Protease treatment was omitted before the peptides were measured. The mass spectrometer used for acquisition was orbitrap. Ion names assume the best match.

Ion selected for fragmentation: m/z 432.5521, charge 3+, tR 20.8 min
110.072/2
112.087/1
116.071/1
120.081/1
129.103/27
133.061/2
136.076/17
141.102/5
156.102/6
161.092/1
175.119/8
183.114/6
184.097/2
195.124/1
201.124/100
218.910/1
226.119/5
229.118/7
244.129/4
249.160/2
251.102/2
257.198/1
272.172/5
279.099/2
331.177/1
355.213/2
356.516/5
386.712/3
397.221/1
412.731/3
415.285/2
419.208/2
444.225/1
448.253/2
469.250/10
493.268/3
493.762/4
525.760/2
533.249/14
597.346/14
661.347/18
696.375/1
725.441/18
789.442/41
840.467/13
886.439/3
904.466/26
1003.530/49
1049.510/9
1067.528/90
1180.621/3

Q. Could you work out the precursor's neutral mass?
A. 1294.634 Da [(m/z − 1.00728) × 3].

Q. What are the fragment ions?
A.
m/z 175.12: y1+ +R
m/z 272.17: y2+ +P
m/z 419.21: y3+ +M(+15.99)
m/z 533.25: y4+ +N
m/z 661.35: y5+ +K
m/z 331.18: y5++
m/z 789.44: y6+ +K
m/z 904.47: y7+ +D
m/z 1067.53: y8+ +Y
m/z 356.52: y8+++
m/z 1180.62: y9+ +I
m/z 229.12: b2+ +DI
m/z 469.25: y4-CH4SO+
m/z 597.35: y5-CH4SO+
m/z 725.44: y6-CH4SO+
m/z 386.71: y6-NH3++
m/z 840.47: y7-CH4SO+
m/z 444.23: y7-NH3++
m/z 1003.53: y8-CH4SO+
m/z 525.76: y8-NH3++
m/z 201.12: a2+
m/z 244.13: DK internal
m/z 251.10: YD-CO internal
m/z 257.20: KK internal
m/z 279.10: YD internal
m/z 112.09: imm R-NH3
m/z 136.08: imm Y

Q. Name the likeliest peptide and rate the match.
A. DIYDKKNM(+15.99)PR
Confidence in the match: confident, 99%